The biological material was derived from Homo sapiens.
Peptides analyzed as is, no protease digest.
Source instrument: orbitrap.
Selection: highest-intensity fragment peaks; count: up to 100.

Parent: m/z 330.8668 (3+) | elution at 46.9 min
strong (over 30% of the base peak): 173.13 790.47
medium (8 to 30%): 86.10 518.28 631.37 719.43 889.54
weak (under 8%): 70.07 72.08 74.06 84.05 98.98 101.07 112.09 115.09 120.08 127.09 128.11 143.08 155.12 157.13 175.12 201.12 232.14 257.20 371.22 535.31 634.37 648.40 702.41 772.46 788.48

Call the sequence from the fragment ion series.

For the precursor at m/z 330.8668 in charge state 3+, the neutral mass is 989.579 Da.

The y ions, taken from the C-terminus, build up from water plus a proton (19.018):
y1 175.12: +156.10 = R
y2 232.14: +57.02 = G
y4 535.31: +303.17 = a gap consistent with F + R
y5 648.40: +113.09 = L/I
y6 719.43: +71.03 = A
y7 790.47: +71.04 = A
y8 889.54: +99.07 = V
Gap from the last y ion to MH+: 101.05 = T

These steps get as far as TVAAL[303.17]GR, leaving the gaps open. L is written for L/I.

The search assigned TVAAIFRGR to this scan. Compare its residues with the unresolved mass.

- FR: calculated 303.170, observed 303.17
Its calculated mass is 989.577 Da, and the precursor gives 989.579.

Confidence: 99%
Assignments:
| m/z | ion |
|---|---|
| 72.08 | imm. V |
| 74.06 | a1 |
| 86.10 | imm. L/I |
| 112.09 | imm. R-NH3 |
| 115.09 | internal AA-CO |
| 120.08 | imm. F |
| 143.08 | internal AA |
| 173.13 | a2 |
| 175.12 | y1 |
| 201.12 | b2 |
| 232.14 | y2 |
| 371.22 | y3-NH3 |
| 518.28 | y4-NH3 |
| 535.31 | y4 |
| 631.37 | y5-NH3 |
| 648.40 | y5 |
| 702.41 | y6-NH3 |
| 719.43 | y6 |
| 790.47 | y7 |
| 889.54 | y8 |